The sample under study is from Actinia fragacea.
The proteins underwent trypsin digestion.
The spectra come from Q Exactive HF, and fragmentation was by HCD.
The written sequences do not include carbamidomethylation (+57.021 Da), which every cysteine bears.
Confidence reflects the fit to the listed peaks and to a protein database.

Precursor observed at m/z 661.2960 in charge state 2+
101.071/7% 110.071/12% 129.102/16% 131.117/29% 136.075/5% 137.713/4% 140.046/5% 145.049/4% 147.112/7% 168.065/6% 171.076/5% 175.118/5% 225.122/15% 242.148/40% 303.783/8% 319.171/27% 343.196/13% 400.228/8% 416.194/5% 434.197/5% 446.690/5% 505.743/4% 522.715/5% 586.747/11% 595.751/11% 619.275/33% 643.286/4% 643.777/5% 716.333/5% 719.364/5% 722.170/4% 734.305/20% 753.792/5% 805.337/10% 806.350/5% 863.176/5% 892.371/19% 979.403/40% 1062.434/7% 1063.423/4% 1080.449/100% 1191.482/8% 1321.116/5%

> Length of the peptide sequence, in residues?
Its length is 13 residues.

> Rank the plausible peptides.
LQTSSADGQDGSR (90%)

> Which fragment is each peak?
1080.449: y11
242.148: b2
979.403: y10
619.275: y6
319.171: y3
734.305: y7
892.371: y9
225.122: b2-NH3
343.196: b3
595.751: y12-H2O++
805.337: y8
1191.482: y12-NH3
101.071: imm(Q)
1062.434: y11-H2O
434.197: y4
175.118: y1
446.690: y9++
1063.423: y11-NH3

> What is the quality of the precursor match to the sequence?
Theoretical m/z = 661.3026, thus error = -9.9 ppm.

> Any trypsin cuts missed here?
No, none.